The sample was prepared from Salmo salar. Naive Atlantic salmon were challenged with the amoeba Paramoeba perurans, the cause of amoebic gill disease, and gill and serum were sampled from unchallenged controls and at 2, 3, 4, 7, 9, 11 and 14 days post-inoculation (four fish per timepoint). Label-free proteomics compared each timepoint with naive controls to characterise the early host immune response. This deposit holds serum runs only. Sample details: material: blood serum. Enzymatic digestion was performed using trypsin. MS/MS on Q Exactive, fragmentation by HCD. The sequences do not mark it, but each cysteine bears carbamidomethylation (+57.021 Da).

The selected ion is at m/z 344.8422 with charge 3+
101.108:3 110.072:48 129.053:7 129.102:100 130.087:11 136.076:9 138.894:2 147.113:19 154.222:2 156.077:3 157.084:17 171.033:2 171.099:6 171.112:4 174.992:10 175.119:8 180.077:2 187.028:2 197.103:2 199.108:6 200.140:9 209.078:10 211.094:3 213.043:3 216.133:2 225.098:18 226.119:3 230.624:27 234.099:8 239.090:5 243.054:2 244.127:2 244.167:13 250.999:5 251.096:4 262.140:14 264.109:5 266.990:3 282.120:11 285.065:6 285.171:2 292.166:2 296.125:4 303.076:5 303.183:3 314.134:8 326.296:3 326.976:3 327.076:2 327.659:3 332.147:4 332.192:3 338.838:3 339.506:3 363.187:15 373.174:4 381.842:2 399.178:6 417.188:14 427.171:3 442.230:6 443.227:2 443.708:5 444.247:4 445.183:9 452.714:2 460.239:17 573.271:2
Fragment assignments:
  129.10 y1-H2O
  110.07 imm H
  230.62 y4^2+
  147.11 y1
  225.10 b2
  460.24 y4
  363.19 y3
  417.19 a4
  262.14 y2
  282.12 b3
  130.09 y1-NH3
  445.18 b4
  136.08 imm Y
  314.13 internal PTD
  442.23 y4-H2O
  199.11 internal PT
  264.11 b3-H2O
  443.71 b8^2+
  296.13 internal PTD-H2O
  171.11 internal PT-CO
  338.84 prec-H2O^3+
  101.11 imm K
  427.17 b4-H2O
  244.13 y2-H2O
  292.17 internal YK
  197.10 a2
Sequences that fit:
1. HSGYKPTDK [high]
Modifications: none | Intensity explained: 66% | Neutral mass: 1031.505 Da